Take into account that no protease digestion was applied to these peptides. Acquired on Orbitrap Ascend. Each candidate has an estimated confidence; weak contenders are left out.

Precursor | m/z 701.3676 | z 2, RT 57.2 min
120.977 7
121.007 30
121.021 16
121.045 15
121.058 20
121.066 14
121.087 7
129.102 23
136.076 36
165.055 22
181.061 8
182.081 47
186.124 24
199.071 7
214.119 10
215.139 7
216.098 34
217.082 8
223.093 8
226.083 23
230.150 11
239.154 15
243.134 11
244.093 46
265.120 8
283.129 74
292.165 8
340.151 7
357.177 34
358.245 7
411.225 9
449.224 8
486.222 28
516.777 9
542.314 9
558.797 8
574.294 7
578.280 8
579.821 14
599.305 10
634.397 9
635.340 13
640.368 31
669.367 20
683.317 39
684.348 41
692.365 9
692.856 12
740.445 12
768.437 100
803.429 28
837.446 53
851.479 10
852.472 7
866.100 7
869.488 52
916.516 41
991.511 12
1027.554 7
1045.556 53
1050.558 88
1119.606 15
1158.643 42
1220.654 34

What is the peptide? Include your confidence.
NELELYKTKTY
Confidence in the match: 99%
Competing matches: none found

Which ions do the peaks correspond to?
136.076 -> imm(Y); 182.081 -> y_1; 215.139 -> internal EL-CO; 216.098 -> a_2; 226.083 -> b_2-H2O; 230.150 -> internal KT; 243.134 -> internal EL; 244.093 -> b_2; 265.120 -> y_2-H2O; 283.129 -> y_2; 292.165 -> internal YK; 340.151 -> b_3-NH3; 357.177 -> b_3; 358.245 -> internal KTK; 411.225 -> y_3; 486.222 -> b_4; 579.821 -> y_9²⁺; 599.305 -> b_5; 635.340 -> y_10-H2O²⁺; 640.368 -> y_5; 692.365 -> prec-H2O²⁺; 692.856 -> prec-NH3²⁺; 803.429 -> y_6; 916.516 -> y_7; 991.511 -> b_8; 1027.554 -> y_8-H2O; 1045.556 -> y_8; 1119.606 -> b_9; 1158.643 -> y_9; 1220.654 -> b_10